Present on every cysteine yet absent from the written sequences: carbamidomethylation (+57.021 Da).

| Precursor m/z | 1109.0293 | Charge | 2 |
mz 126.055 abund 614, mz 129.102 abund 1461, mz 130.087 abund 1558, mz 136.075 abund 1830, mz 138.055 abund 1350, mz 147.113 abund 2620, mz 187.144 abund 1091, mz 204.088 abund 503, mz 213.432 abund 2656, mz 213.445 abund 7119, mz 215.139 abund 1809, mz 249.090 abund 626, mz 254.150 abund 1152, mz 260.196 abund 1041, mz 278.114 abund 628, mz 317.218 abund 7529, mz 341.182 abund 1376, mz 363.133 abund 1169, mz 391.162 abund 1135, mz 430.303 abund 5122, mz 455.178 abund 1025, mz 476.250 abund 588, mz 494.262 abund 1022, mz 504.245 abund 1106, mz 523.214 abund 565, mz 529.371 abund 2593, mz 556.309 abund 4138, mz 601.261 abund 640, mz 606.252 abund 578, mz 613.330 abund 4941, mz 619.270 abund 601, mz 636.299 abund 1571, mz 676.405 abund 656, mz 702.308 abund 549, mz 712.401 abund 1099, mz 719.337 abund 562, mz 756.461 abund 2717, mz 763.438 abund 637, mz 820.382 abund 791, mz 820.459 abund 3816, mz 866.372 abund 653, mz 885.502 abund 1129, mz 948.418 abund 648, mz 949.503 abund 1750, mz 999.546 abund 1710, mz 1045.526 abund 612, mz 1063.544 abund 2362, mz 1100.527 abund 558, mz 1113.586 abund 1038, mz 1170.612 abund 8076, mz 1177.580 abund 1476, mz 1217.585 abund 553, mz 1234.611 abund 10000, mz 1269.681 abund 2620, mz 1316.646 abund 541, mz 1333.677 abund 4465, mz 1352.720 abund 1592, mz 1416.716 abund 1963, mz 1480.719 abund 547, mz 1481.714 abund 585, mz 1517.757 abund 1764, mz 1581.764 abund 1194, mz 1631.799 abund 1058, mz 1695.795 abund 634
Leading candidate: LTGSYNTM[+15.9949]VGNNEGSM[+15.9949]VLGLK (0.90) / LTGSYNTM[+15.9949]VGNNEGSM[+15.9949]VLGIK (0.05)
These differ only by I and L, which have the same mass.
Molecular formula: C92H153N25O34S2 | Matched intensity: 75% | Cleavages seen: 17 of 20 | Precursor neutral mass: 2216.044 Da
Peak identities, taking the likeliest candidate: {"y1-H2O": 129.102, "y1-NH3": 130.087, "immonium Y": 136.075, "y1": 147.113, "a2": 187.144, "b2": 215.139, "int. TM[+15.9949]": 249.090, "b3-H2O": 254.150, "y2": 260.196, "int. YN": 278.114, "y3": 317.218, "b4-H2O": 341.182, "int. NTM[+15.9949]": 363.133, "int. GSM[+15.9949]V": 391.162, "y4": 430.303, "b5-H2O": 504.245, "y5": 529.371, "b6-NH3": 619.270, "b6": 636.299, "y6": 676.405, "b7-H2O": 719.337, "y8-CH4SO": 756.461, "y7": 763.438, "b8-CH4SO": 820.382, "y8": 820.459, "b8-H2O": 866.372, "y9-CH4SO": 885.502, "y9": 949.503, "y10-CH4SO": 999.546, "y10-H2O": 1045.526, "y10": 1063.544, "prec-NH3 2+": 1100.527, "y11-CH4SO": 1113.586, "y12-CH4SO": 1170.612, "y11": 1177.580, "y12-NH3": 1217.585, "y12": 1234.611, "y13-CH4SO": 1269.681, "y13-NH3": 1316.646, "y13": 1333.677, "y14-CH4SO": 1416.716, "y14": 1480.719, "y14 M+1": 1481.714, "y15-CH4SO": 1517.757, "y15": 1581.764, "y16-CH4SO": 1631.799, "y16": 1695.795}

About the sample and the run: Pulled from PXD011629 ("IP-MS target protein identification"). Conditions of this sample: material: SDS-PAGE gel band of immunoprecipitate; treatment: immunoprecipitation with monoclonal antibody; extract: antibody pull-down, in-gel digest. The peptides come from proteins digested with trypsin. Ion dissociation was performed by HCD.